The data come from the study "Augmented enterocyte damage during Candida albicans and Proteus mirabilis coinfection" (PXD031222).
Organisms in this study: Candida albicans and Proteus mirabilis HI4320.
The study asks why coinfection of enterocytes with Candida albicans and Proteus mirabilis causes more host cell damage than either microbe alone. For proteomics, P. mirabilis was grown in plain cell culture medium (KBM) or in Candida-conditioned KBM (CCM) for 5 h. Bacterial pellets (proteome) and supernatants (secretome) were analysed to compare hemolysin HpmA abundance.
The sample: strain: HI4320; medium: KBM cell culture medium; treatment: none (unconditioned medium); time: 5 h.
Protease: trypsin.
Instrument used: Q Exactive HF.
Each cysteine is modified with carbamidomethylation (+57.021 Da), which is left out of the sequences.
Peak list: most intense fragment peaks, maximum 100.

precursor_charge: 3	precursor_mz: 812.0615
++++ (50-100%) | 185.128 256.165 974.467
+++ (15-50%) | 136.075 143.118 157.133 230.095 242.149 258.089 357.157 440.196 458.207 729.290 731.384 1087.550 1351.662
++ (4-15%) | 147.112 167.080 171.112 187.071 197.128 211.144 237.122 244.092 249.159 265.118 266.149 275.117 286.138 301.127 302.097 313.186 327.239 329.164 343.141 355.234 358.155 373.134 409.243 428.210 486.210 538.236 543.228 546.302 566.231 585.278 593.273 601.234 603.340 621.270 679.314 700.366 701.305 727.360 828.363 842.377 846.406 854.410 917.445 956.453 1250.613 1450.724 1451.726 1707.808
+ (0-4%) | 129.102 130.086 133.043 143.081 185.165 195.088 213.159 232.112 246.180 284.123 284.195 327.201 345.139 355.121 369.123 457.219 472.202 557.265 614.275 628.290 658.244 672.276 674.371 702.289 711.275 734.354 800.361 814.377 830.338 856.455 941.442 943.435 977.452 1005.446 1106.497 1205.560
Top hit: IAAVADGEPCVTYIGADGAGHYVK 99%
Mass error: -0.3 ppm
Cleavages seen: 16 of 23
Organism: Proteus mirabilis
Order taken from the database: I1-A2, A5-E8, P9-C10, G18-G20
Peak identities: 129.102 = y(1)-H2O | 130.086 = y(1)-NH3 | 133.043 = imm(C(cam)) | 136.075 = imm(Y) | 143.081 = int AA | 143.118 = int AV-CO | 147.112 = y(1) | 157.133 = a(2) | 171.112 = int AV | 185.128 = b(2) | 187.071 = int AD | 195.088 = int GH | 230.095 = int PC-CO | 237.122 = int TY-CO | 242.149 = int AAV | 244.092 = int ADG | 246.180 = y(2) | 256.165 = b(3) | 258.089 = int PC | 265.118 = int TY | 284.123 = int GEP | 286.138 = int VAD | 301.127 = int HY | 302.097 = int DGE | 313.186 = int AAVA | 327.239 = a(4) | 355.234 = b(4) | 357.157 = int PCV | 373.134 = int ADGE | 409.243 = y(3) | 457.219 = int GHYV | 458.207 = int PCVT | 546.302 = y(4) | 621.270 = int PCVTY | 727.360 = b(8) | 731.384 = y(7) | 734.354 = int PCVTYI | 846.406 = y(8) | 854.410 = y(16)++ | 917.445 = y(9) | 956.453 = y(10)-H2O | 974.467 = y(10) | 1087.550 = y(11) | 1250.613 = y(12) | 1351.662 = y(13) | 1450.724 = y(14) | 1451.726 = y(14) M+1 | 1707.808 = y(16)